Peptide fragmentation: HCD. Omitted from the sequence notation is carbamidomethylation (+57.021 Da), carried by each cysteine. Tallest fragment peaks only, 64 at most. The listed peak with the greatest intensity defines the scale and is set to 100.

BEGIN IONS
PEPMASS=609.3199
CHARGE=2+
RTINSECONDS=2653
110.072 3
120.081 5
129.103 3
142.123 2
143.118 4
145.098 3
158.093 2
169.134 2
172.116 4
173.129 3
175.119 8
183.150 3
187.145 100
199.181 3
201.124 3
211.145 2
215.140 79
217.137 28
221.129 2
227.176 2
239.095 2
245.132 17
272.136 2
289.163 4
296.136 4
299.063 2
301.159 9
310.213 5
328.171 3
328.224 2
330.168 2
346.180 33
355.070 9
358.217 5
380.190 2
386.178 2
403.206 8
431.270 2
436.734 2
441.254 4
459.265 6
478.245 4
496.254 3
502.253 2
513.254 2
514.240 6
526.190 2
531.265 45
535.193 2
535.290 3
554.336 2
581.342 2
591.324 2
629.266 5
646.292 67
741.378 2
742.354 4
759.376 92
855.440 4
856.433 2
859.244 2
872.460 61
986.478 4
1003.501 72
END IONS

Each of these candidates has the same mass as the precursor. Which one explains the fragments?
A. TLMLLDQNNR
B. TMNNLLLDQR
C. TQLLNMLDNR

Answer: A (TLMLLDQNNR). Totals of matched b and y ions: 14 for A, 1 for B and 2 for C.

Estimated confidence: 0.99
Assigned peaks:
158.093 → y1-NH3
175.119 → y1
187.145 → a2
199.181 → internal LL-CO
215.140 → b2
217.137 → internal LM-CO
227.176 → internal LL
245.132 → internal LM
272.136 → y2-NH3
289.163 → y2
328.171 → b3-H2O
346.180 → b3
358.217 → internal LML
380.190 → y6²⁺
386.178 → y3-NH3
403.206 → y3
431.270 → a4
436.734 → y7²⁺
441.254 → b4-H2O
459.265 → b4
502.253 → y8²⁺
513.254 → y4-H2O
514.240 → y4-NH3
531.265 → y4
554.336 → b5-H2O
629.266 → y5-NH3
646.292 → y5
742.354 → y6-NH3
759.376 → y6
855.440 → y7-NH3
872.460 → y7
986.478 → y8-NH3
1003.501 → y8